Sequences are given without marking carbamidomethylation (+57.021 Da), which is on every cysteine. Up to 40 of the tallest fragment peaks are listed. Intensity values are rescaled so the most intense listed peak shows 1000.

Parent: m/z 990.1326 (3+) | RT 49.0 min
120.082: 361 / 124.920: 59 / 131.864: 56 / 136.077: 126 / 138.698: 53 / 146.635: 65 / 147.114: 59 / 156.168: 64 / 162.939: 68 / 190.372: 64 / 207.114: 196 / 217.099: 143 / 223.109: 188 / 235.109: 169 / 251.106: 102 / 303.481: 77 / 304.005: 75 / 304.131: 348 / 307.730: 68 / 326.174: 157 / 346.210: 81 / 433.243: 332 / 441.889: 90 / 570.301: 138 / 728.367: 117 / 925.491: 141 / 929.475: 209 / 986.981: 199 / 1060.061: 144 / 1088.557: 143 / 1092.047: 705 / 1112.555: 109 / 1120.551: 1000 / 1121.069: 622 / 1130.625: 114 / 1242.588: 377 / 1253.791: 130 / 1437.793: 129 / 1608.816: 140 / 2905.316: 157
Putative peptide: FSSYDEGPLDVSM(ox)AATNLENQLHSAQK - 90%
Modified residues: oxidation on M13; Precursor mass error: +6.8 ppm; Intensity explained: 68%; Backbone bonds with an ion: 11 of 26; Species: Homo sapiens; Order taken from the database: F1-S2, S3-Y4, D5-E6, P8-L9, V11-E19, N20-L22, A25-Q26
Ions assigned:
m/z 147.114: y1
m/z 346.210: y3
m/z 433.243: y4
m/z 570.301: y5
m/z 925.491: y8
m/z 929.475: y17²⁺
m/z 986.981: y18²⁺
m/z 1092.047: y20²⁺
m/z 1120.551: y21²⁺
m/z 1242.588: y23²⁺
m/z 235.109: b2
m/z 1088.557: y21-CH4SO²⁺
m/z 217.099: b2-H2O
m/z 304.131: b3-H2O
m/z 207.114: a2
m/z 223.109: internal-SY-CO
m/z 251.106: internal-SY
m/z 326.174: internal-PLD
m/z 120.082: Imm-F
m/z 136.077: Imm-Y

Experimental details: Sample from Homo sapiens. Fragmentation mode: HCD.